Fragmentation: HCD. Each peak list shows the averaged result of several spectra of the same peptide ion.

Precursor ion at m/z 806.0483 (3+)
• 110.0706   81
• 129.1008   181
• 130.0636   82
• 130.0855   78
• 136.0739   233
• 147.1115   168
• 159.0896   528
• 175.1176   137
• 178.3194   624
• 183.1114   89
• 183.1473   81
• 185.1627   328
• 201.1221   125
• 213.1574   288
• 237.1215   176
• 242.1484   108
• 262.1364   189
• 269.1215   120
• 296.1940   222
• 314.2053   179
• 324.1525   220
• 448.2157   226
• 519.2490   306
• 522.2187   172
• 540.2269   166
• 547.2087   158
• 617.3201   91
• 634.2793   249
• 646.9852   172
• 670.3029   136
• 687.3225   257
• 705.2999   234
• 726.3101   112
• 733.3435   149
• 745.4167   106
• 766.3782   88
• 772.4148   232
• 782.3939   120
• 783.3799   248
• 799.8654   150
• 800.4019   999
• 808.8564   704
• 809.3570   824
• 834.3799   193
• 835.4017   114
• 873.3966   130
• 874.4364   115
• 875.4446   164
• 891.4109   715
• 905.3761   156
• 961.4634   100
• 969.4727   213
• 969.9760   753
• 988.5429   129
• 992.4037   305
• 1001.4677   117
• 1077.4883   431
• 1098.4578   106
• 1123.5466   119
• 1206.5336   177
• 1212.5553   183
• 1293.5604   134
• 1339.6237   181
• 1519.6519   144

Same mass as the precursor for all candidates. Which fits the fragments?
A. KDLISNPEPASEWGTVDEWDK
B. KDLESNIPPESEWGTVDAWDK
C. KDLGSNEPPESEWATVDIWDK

Answer: B
b and y ions with a match: 5 for A, 17 for B and 3 for C.

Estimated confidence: 99%
Ion assignments:
129.1008 y1-18
130.0855 y1-17
147.1115 y1
159.0896 imm. W
183.1114 int(TV-18)
201.1221 int(TV)
262.1364 y2
324.1525 int(PPE)
448.2157 y3
519.2490 y4
540.2269 int(PPESE)
634.2793 y5
687.3225 b6
726.3101 int(PPESEW)
733.3435 y6
772.4148 a7
782.3939 b7-18
783.3799 b7-17
800.4019 b7
808.8564 y14^2+
809.3570 y14^2+ 13C
834.3799 y7
873.3966 y8-18
891.4109 y8
1077.4883 y9
1123.5466 b10
1206.5336 y10
1293.5604 y11
1339.6237 b12
1519.6519 y13